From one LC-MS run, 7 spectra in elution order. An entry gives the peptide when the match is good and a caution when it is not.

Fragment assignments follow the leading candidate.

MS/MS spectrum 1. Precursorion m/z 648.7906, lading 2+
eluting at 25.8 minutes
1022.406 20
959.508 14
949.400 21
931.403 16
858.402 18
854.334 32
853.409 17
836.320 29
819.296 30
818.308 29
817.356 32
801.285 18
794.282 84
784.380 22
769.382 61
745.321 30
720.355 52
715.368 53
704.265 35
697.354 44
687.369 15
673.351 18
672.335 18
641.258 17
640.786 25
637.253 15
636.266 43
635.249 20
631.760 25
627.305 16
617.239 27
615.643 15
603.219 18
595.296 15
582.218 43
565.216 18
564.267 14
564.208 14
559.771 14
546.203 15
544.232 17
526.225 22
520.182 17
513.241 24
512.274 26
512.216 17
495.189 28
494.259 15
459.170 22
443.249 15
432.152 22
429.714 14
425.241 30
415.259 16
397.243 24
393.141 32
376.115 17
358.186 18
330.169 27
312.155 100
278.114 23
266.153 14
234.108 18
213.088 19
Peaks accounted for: y2 (234.108), y4 (495.189), y5 (582.218), y8 (854.334), b3 (330.169), b4 (443.249), b7 (715.368), y5-H2O (564.208), y6-H2O (635.249), y8-H2O (836.320), y9-H2O (949.400), b2-H2O (213.088), b3-H2O (312.155), b4-H2O (425.241), b5-H2O (512.274), b6-NH3 (627.305), b7-H2O (697.354), b8-H2O (784.380), a4 (415.259), a7 (687.369)
Proposed peptide: ETVLSNASC(cam)TTN, good
Elemental formula: C50H85N15O23S; Mass error: +0.2 ppm; Intensity explained: 36%; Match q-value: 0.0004; Neutral mass: 1295.567 Da; Specificity: one end was not made by the enzyme; Order taken from the database: E1-V3, S5-A7, C9-T10, T11-N12

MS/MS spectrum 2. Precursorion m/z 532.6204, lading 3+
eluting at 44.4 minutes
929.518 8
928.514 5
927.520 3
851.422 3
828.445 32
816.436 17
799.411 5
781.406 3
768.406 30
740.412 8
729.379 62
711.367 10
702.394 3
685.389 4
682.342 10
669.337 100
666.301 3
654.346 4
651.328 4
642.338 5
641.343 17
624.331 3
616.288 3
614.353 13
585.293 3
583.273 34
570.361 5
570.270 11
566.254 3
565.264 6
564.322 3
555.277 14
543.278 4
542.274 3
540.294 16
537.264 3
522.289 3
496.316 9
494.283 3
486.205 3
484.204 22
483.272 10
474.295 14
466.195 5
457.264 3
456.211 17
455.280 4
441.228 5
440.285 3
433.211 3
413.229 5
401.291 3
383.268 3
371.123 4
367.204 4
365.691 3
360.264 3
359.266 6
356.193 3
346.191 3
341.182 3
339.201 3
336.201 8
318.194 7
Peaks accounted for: y6 (614.353), y7 (729.379), y8 (828.445), y9 (927.520), b3 (336.201), b4 (483.272), b5 (540.294), b6 (669.337), b7 (768.406), y7-H2O (711.367), b3-H2O (318.194), b5-H2O (522.289), b6-H2O (651.328), a4 (455.280), a6 (641.343), a7 (740.412), int. VFGE (433.211)
Proposed peptide: HVVFGEVVDGLDT(-h2o)VK, tentative; HVVFGEVVDGLD(-h2o)TVK, speculative
Neutral mass: 1594.839 Da

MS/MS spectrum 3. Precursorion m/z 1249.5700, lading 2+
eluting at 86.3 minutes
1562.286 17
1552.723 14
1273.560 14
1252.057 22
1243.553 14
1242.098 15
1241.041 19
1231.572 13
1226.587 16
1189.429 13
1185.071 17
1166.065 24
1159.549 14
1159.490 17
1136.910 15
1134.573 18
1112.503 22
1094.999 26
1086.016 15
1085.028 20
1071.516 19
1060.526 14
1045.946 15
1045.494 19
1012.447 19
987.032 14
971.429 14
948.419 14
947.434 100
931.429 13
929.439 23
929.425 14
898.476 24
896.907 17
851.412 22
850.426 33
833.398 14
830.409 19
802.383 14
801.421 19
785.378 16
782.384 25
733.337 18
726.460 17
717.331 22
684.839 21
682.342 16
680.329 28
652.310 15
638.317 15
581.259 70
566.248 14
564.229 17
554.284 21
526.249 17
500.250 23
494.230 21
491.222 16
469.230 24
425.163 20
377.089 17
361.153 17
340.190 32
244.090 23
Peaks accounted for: y3 (425.163), y5 (581.259), y6 (680.329), y8 (850.426), b4 (491.222), b6 (733.337), b8 (947.434), y5-NH3 (564.229), y8-NH3 (833.398), b8-H2O (929.425), b11-H2O (1243.553), parent-NH3^2 (1241.041), int. EPIE (469.230), int. PIEDV (554.284)
Proposed peptide: YTEPIEDVPC(cam)GNIC(cam)GLVGVDQY, good
Elemental formula: C108H164N26O38S2; Mass error: +4.5 ppm; Intensity explained: 31%; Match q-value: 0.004; Neutral mass: 2497.125 Da; Specificity: one end was not made by the enzyme; Order taken from the database: Y1-P4, I5-E6, D7-V8, P9-C14, G15-L16, G18-V19, D20-Y22

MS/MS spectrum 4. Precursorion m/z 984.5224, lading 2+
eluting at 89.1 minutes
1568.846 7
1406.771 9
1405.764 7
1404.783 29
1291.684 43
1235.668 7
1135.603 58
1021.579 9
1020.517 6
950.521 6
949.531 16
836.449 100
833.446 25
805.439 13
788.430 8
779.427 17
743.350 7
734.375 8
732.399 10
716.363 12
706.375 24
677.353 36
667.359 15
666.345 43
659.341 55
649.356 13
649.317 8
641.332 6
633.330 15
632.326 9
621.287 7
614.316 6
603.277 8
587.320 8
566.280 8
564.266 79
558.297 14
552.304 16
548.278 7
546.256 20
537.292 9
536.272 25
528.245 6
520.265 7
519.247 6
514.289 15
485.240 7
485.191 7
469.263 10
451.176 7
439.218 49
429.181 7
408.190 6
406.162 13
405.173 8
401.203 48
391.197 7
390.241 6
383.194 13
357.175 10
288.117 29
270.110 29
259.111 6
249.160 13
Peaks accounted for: none made
Proposed peptide: unidentified
Neutral mass: 1967.030 Da

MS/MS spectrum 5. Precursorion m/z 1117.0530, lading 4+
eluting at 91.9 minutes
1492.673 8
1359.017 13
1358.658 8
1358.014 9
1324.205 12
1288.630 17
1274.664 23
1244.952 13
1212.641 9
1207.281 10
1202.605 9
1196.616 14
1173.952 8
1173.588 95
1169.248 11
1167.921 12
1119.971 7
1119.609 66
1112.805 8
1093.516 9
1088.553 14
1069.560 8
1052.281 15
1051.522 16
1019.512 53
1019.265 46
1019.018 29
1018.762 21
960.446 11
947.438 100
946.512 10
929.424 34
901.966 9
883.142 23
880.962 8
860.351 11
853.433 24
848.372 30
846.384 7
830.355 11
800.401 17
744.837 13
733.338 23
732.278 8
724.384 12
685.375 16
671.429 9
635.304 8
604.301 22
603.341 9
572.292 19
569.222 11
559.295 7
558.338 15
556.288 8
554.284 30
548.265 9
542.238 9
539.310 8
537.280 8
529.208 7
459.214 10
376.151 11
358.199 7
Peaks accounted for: y4 (539.310), y6 (724.384), y7 (853.433), y10 (1202.605), y20^2 (1196.616), y22^2 (1274.664), y23^2 (1324.205), y23^3 (883.142), y31^3 (1173.588), y33^3 (1244.952), y36^3 (1358.014), y36^4 (1018.762), b5 (604.301), b6 (733.338), b7 (848.372), b8 (947.438), b3-H2O (376.151), b7-H2O (830.355), b8-H2O (929.424), parent-NH3^4 (1112.805), int. PC(cam)GNI (542.238), int. PIEDV (554.284), y36^4+i (1019.018), y36^4+2i (1019.265), y36^4+3i (1019.512)
Proposed peptide: YTEPIEDVPC(cam)GNIC(cam)GLVGVDQYLIK(cam)TGTITTFENAHNLR, speculative
Neutral mass: 4464.183 Da

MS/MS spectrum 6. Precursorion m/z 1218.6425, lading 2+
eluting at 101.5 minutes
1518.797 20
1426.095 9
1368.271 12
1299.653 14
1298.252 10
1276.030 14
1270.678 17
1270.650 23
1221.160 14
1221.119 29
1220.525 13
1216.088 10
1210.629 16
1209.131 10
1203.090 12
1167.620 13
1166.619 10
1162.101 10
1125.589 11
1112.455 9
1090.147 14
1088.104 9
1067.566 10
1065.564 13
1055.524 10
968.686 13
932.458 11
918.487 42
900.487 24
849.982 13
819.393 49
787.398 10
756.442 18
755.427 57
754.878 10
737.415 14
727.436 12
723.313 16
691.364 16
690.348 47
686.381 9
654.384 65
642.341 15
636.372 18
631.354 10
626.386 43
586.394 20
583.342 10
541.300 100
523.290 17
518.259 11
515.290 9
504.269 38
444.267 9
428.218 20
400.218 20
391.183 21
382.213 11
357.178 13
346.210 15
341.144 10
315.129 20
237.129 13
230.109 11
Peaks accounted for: y6 (819.393), y7 (932.458), y10 (1270.678), y12 (1518.797), b4 (315.129), b5 (428.218), b6 (541.300), b7 (654.384), b8 (755.427), b9 (918.487), b10 (1065.564), b11 (1166.619), b6-H2O (523.290), b7-H2O (636.372), b8-H2O (737.415), b9-H2O (900.487), a5 (400.218), a7 (626.386), a8 (727.436), int. GADI (357.178), b11+i (1167.620)
Proposed peptide: AGADILITYFTPQLLDWLKEE, firm
Elemental formula: C115H174N24O34; Mass error: +3.3 ppm; Intensity explained: 49%; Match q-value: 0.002; Neutral mass: 2435.270 Da; Specificity: one end was not made by the enzyme; Order taken from the database: A1-D4, P12-L14, D16-E21

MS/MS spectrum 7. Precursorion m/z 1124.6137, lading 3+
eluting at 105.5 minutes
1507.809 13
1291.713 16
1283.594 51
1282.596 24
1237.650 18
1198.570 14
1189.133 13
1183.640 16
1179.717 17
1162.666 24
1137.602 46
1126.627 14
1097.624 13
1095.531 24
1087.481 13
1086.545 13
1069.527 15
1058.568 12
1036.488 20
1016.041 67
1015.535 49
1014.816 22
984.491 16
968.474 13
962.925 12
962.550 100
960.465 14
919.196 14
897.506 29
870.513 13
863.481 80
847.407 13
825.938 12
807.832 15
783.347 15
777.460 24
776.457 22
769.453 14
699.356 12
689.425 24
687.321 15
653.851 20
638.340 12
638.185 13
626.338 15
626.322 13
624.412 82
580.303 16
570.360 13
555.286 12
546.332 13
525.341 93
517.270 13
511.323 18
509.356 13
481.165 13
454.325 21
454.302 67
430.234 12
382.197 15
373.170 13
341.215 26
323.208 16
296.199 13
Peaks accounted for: none made
Proposed peptide: no reliable match
Neutral mass: 3370.819 Da

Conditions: Taxonomy: Adineta vaga. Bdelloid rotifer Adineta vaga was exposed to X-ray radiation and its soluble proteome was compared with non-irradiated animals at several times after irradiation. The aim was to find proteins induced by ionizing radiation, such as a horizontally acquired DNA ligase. Recorded for this sample: material: whole animal soluble protein extract. Digestion: trypsin. Note that the instrument was timsTOF Pro.